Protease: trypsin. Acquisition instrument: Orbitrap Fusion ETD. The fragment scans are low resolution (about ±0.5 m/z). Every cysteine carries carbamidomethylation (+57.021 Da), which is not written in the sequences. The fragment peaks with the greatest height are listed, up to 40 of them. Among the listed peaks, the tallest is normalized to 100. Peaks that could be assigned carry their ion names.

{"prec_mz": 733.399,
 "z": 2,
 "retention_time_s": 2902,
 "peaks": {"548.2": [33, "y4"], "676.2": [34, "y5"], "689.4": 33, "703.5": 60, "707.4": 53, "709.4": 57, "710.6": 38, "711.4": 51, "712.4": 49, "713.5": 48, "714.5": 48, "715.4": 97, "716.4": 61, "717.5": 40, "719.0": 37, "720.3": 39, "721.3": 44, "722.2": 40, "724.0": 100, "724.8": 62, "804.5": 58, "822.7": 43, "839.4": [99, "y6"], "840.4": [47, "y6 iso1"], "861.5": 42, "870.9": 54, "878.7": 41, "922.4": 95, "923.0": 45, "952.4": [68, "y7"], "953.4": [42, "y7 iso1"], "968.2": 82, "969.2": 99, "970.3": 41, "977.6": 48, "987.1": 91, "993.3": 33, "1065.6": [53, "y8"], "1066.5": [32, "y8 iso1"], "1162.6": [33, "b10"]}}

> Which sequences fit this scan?
SSLLLLYKDEER
Match probability: 0.99

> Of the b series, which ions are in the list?
b10.

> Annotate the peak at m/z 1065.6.
m/z 1065.6: y8, the last 8 residues (LLYKDEER), charge 1+.